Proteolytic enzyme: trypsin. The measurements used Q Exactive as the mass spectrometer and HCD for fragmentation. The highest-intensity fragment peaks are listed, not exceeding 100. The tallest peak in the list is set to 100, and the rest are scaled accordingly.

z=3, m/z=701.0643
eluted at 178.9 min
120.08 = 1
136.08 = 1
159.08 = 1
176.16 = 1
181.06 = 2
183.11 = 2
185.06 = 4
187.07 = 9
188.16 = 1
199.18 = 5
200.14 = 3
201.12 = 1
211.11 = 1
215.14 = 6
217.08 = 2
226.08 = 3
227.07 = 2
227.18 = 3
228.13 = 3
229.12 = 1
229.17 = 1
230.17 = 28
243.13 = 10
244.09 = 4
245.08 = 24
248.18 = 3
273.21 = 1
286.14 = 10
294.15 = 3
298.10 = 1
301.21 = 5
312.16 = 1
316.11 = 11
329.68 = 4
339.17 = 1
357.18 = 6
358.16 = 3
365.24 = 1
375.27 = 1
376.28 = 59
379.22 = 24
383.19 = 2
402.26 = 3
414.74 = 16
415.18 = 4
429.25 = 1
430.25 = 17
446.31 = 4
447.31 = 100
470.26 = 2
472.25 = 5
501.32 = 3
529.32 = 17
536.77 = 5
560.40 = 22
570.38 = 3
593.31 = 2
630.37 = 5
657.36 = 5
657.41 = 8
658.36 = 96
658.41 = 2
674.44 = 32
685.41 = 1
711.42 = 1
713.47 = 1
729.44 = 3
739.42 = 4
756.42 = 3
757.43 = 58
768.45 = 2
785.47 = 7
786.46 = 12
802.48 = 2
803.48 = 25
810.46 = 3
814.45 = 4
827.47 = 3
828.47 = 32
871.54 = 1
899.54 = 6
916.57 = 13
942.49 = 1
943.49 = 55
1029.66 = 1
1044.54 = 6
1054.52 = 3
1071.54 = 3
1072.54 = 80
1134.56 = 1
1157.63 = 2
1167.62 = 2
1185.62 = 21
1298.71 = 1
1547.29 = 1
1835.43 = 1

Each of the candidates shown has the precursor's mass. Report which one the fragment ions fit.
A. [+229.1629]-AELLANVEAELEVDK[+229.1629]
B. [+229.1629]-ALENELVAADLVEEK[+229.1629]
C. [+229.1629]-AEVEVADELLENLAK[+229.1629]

C.

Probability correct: 99%
Peak labels: 376.28 y1; 447.31 y2; 560.40 y3; 674.44 y4; 803.48 y5; 916.57 y6; 1029.66 y7; 301.21 b1; 430.25 b2; 529.32 b3; 658.36 b4; 757.43 b5; 828.47 b6; 943.49 b7; 1072.54 b8; 1185.62 b9; 1298.71 b10; 657.41 y4-NH3; 785.47 y5-H2O; 786.46 y5-NH3; 899.54 y6-NH3; 827.47 y13-H2O++; 739.42 b5-H2O; 810.46 b6-H2O; 1054.52 b8-H2O; 1167.62 b9-H2O; 273.21 a1; 402.26 a2; 501.32 a3; 630.37 a4; 729.44 a5; 1044.54 a8; 1157.63 a9; 159.08 internal-AD-CO; 187.07 internal-AD; 199.18 internal-LL-CO; 200.14 internal-NL-CO; 201.12 internal-EV-CO; 211.11 internal-EV-H2O; 215.14 internal-EL-CO; 217.08 internal-DE-CO; 226.08 internal-EN-H2O; 227.07 internal-DE-H2O; 227.18 internal-LL; 228.13 internal-NL; 229.12 internal-EV; 243.13 internal-EL; 244.09 internal-EN; 245.08 internal-DE; 286.14 internal-VAD; 298.10 internal-ADE-H2O; 316.11 internal-ADE; 339.17 internal-LEN-H2O; 357.18 internal-LEN; 358.16 internal-EVE; 415.18 internal-EVAD; 470.26 internal-LLEN; 230.17 cleaved tag